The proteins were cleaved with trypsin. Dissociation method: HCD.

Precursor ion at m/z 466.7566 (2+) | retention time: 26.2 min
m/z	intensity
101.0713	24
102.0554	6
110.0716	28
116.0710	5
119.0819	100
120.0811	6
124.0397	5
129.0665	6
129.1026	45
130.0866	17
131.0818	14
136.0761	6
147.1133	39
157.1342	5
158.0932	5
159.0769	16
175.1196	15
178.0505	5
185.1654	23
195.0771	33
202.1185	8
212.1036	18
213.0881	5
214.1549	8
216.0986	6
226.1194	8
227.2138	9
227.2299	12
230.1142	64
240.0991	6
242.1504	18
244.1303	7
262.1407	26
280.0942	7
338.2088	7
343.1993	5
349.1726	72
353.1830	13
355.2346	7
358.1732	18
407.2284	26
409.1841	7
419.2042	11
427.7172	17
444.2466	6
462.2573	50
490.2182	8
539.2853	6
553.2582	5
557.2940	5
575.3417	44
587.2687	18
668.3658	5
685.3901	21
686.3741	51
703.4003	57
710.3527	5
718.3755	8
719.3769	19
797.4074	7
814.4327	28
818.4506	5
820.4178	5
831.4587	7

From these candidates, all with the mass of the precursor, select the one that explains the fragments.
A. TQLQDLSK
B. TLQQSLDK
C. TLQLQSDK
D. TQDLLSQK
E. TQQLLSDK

E fits best. b and y ions matched in the spectrum: 6 for A, 6 for B, 6 for C, 4 for D and 9 for E.

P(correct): 0.99
Peak labels: 101.0713 is immonium Q, 129.1026 is y1-H2O, 130.0866 is y1-NH3, 147.1133 is y1, 202.1185 is a2, 212.1036 is b2-H2O, 213.0881 is b2-NH3, 214.1549 is internal QL-CO, 230.1142 is b2, 242.1504 is internal QL, 244.1303 is y2-H2O, 262.1407 is y2, 343.1993 is y6-H2O^2, 349.1726 is y3, 355.2346 is internal QLL, 358.1732 is b3, 407.2284 is y7-H2O^2, 444.2466 is y4-H2O, 462.2573 is y4, 575.3417 is y5, 685.3901 is y6-H2O, 686.3741 is y6-NH3, 703.4003 is y6, 814.4327 is y7-NH3, 831.4587 is y7